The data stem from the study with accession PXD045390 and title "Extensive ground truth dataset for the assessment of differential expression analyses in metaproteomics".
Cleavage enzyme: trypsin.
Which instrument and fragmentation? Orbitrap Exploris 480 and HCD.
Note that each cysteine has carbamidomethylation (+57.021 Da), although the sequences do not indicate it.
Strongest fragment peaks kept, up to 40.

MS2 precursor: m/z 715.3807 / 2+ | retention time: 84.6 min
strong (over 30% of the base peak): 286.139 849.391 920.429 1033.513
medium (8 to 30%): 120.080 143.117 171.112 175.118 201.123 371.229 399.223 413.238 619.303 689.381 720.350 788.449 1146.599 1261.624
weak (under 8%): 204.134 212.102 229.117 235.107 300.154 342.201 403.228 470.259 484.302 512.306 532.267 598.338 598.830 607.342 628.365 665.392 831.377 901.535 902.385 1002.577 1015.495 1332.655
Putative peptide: ESPNTLVTDIGVGK - 0.90
Chemical formula: C61H104N16O23
Theoretical neutral mass: 1428.7460 Da
Precursor error: +0.6 ppm
Bond coverage: 6 of 13
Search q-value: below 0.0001
Observed mass: 1428.747 Da
Residues the ladder does not order: E1-S2, P3-N4, T8-V12, G13-K14
Labelled peaks: a3 286.139, y8 788.449, y7 689.381, y12++ 607.342, y9 901.535, y10 1002.577, y2 204.134, y12-H2O++ 598.338, y12-NH3++ 598.830
Probably co-isolated: VADIIAETSEIDR [z=2] - b2 171.112, y1 175.118, b4 399.223, y3 403.228, b5 512.306, y4 532.267, y5 619.303, y6 720.350, y7 849.391, y8 920.429, y9 1033.513, y10 1146.599, y11 1261.624, y12 1332.655